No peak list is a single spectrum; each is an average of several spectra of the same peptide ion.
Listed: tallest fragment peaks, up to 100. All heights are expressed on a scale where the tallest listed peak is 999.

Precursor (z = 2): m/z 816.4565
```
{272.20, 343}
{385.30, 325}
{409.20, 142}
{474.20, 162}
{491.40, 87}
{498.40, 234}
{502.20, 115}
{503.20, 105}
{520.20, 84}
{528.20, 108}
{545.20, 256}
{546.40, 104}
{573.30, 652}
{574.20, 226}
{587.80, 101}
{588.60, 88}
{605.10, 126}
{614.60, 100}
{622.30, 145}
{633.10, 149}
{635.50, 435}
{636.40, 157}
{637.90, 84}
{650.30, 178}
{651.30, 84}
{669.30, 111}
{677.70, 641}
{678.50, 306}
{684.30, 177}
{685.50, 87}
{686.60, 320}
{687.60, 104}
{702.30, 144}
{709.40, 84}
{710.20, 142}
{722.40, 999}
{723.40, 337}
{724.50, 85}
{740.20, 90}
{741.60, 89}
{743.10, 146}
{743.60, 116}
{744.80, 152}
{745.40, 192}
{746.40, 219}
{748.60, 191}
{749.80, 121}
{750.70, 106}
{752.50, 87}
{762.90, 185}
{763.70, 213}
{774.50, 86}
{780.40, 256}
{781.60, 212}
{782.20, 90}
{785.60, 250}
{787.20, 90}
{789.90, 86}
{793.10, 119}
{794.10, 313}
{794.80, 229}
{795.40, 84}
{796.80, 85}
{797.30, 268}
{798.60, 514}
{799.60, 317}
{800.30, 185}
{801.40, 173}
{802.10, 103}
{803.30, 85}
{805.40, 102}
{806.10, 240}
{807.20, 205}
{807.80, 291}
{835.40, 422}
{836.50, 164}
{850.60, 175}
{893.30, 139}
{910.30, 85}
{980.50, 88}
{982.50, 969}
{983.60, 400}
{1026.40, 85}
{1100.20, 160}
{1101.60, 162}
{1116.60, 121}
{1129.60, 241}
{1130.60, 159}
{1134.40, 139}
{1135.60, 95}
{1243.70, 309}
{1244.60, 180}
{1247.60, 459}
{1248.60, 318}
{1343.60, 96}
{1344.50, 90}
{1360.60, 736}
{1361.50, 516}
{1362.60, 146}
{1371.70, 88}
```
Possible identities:
1. FLQNFFISHLLPR (prob. 0.99)
Modifications: none | Formula: C80H118N20O17 | Monoisotopic mass: 1630.8984 Da | Protein match: 11-beta-hydroxysteroid dehydrogenase type 2 (Hsd11b2, P50233) | Location: 362-374 | Protein's organism: Rattus norvegicus | Order not fixed by the main ion series: P12-R13
Interpreted peaks: [(272.20, "y2+"), (385.30, "y3+"), (498.40, "y4+"), (622.30, "a5+ or y10++"), (635.50, "y5+"), (636.40, "y5+ M+1"), (650.30, "b5+"), (651.30, "b5+ M+1"), (686.60, "y11++"), (722.40, "y6+"), (723.40, "y6+ M+1"), (743.10, "y12++"), (780.40, "b6-NH3+"), (797.30, "b6+"), (835.40, "y7+"), (836.50, "y7+ M+1"), (910.30, "b7+"), (980.50, "b8-NH3+"), (982.50, "y8+"), (983.60, "y8+ M+1"), (1116.60, "b9-H2O+"), (1129.60, "y9+"), (1130.60, "y9+ M+1"), (1134.40, "b9+"), (1135.60, "b9+ M+1"), (1243.70, "y10+"), (1244.60, "y10+ M+1"), (1247.60, "b10+"), (1248.60, "b10+ M+1"), (1343.60, "b11-NH3+"), (1344.50, "b11-NH3+ M+1"), (1360.60, "b11+"), (1361.50, "b11+ M+1"), (1371.70, "y11+")]

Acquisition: Derived from Rattus norvegicus. Ions fragmented via CID. The fragment scans are low resolution (about ±0.5 m/z).